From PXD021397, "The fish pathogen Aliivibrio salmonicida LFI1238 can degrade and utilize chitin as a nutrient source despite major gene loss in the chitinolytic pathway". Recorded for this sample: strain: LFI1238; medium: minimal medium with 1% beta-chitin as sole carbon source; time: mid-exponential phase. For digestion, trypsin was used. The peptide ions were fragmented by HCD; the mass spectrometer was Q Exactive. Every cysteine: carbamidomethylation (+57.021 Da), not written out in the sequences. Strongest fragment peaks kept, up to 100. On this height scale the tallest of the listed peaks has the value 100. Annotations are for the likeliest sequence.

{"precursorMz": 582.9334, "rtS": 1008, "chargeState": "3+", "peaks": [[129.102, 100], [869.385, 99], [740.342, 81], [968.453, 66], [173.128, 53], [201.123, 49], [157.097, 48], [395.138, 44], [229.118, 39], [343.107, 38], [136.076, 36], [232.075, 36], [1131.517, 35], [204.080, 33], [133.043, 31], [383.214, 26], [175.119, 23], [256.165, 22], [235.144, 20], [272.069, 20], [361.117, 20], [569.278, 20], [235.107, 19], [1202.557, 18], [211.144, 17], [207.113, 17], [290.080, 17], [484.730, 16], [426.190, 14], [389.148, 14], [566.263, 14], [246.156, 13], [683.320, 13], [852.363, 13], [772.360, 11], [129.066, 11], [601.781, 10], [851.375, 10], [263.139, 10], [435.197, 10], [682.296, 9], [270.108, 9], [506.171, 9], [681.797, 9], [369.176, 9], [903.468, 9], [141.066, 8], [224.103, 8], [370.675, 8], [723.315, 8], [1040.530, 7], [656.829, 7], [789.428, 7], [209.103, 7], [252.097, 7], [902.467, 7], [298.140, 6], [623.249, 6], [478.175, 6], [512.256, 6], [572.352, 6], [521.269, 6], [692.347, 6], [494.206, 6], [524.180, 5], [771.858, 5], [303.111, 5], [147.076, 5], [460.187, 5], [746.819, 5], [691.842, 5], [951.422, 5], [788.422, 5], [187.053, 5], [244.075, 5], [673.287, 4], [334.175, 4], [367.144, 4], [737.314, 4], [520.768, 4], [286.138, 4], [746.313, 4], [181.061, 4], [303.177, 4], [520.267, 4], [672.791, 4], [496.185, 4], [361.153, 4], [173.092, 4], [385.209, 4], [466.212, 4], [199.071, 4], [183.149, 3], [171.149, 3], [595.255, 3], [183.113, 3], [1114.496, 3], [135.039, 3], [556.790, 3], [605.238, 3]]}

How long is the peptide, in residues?
16 amino acid residues.

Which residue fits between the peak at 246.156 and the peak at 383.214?
Taking the difference yields 137.058, in agreement with histidine (H), residue mass 137.059.

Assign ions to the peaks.
- y1, 175.119
- y2, 246.156
- y3, 383.214
- y4, 512.256
- y5, 569.278
- y6, 683.320
- y7, 740.342
- y7^2, 370.675
- y8, 869.385
- y8^2, 435.197
- y9, 968.453
- y9^2, 484.730
- y10, 1131.517
- y10^2, 566.263
- y11, 1202.557
- y11^2, 601.781
- y12^2, 681.797
- y13^2, 746.313
- b2, 157.097
- b3, 256.165
- b4, 385.209
- y7-NH3, 723.315
- y8-H2O, 851.375
- y8-NH3, 852.363
- y8-H2O^2, 426.190
- y9-NH3, 951.422
- y10-NH3, 1114.496
- y12-H2O^2, 672.791
- y12-NH3^2, 673.287
- y13-H2O^2, 737.314
- a2, 129.102
- VE-CO internal, 201.123
- CA-CO internal, 204.080
- AY-CO internal, 207.113
- HA internal, 209.103
- VE internal, 229.118
- CA internal, 232.075
- AY internal, 235.107
- YV-CO internal, 235.144
- YV internal, 263.139
- EC-H2O internal, 272.069
- VEG internal, 286.138
- EC internal, 290.080
- AYV internal, 334.175
- ECA-H2O internal, 343.107
- ECA internal, 361.117
- VEC internal, 389.148
- CAY internal, 395.138
- VECA internal, 460.187
- CAYV internal, 494.206
- ECAY internal, 524.180
- imm C(cam), 133.043
- imm Y, 136.076
- y12^2 13C, 682.296
- y13^2 13C, 746.819

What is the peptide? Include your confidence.
GVVECAYVEGNGEHAR (confidence 99%)

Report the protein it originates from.
Malate dehydrogenase (mdh, B6EL39), residues 247 to 262.